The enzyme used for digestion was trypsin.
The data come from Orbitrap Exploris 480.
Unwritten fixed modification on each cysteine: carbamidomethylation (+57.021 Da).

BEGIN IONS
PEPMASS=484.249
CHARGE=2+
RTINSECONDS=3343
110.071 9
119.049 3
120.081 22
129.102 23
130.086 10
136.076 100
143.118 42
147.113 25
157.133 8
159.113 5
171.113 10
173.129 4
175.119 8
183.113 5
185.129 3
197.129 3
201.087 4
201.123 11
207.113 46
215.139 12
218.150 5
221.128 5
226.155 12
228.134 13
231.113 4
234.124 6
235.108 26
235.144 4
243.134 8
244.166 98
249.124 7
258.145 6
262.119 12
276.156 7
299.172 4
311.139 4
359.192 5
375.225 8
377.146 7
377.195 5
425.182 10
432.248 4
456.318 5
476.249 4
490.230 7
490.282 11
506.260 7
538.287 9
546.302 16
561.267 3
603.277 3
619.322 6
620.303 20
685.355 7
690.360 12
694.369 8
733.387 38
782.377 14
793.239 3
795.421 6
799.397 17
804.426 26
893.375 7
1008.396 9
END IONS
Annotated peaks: y1 (147.113), y2 (244.166), y3 (359.192), y4 (506.260), y5 (620.303), y6 (733.387), y7 (804.426), b2 (235.108), y1-18 (129.102), y1-17 (130.086), y2-18 (226.155), y5-17 (603.277), a2 (207.113), int. AL-28 (157.133), int. AL (185.129), int. LN (228.134), int. NF-28 (234.124), int. NF (262.119), int. ALN (299.172), int. NFD (377.146), int. LNFD (490.230), imm(F) (120.081), imm(Y) (136.076)
Proposed sequence: YALNFDPK
Conf.: almost certain, 99%
Lower-ranked matches: none
Modifications: none
Molecular formula: C46H66N10O13
Monoisotopic mass: 966.4811 Da
Order not fixed by the main ion series: none